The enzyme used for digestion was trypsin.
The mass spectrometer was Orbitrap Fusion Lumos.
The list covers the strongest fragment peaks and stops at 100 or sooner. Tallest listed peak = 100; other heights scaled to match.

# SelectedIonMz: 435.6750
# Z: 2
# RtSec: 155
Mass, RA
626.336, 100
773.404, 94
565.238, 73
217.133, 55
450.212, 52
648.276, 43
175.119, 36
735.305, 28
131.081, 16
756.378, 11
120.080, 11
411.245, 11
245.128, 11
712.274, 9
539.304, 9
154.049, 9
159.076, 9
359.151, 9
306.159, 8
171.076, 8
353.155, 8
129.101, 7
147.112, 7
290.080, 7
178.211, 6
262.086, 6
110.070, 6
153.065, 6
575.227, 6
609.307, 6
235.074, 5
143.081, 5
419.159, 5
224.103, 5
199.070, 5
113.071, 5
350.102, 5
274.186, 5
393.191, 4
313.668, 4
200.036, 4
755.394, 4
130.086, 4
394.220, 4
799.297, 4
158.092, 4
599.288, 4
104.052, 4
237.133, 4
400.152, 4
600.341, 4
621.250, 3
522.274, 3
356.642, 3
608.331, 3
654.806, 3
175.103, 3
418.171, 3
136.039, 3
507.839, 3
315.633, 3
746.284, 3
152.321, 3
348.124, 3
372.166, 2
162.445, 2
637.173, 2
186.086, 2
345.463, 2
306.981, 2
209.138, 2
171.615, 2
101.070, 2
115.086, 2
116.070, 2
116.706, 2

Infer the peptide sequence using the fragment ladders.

Neutral precursor mass: 869.335 Da, from m/z 435.6750 at charge 2+.

The y series is read from the C-terminus and starts from water plus a proton (19.018):
y1 175.119: +156.101 = R
y2 306.159: +131.040 = M
y3 393.191: +87.032 = S
y4 450.212: +57.021 = G
y5 565.238: +115.026 = D
y6 712.274: +147.036 = M(+15.99)
Last y ion to whole peptide (MH+): 158.07 = maybe A + S, or G + T; order not shown

Together the steps give [158.07]M(+15.99)DGSMR, with each open stretch written as its mass.

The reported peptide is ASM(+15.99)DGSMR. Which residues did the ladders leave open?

AS weighs 158.069, for the gap of 158.07.
Calculated mass 869.337 Da; observed 869.335 Da.

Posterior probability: 99%
Fragment matches: imm M = 104.052; a2 = 131.081; y1-NH3 = 158.092; b2 = 159.076; y1 = 175.119; y2 = 306.159; y6-NH3++ = 348.124; int(SM(+15.99)D) = 350.102; y6++ = 356.642; y3 = 393.191; y7++ = 400.152; y4 = 450.212; y5 = 565.238; y6-CH4SO = 648.276; y6 = 712.274; y7-CH4SO = 735.305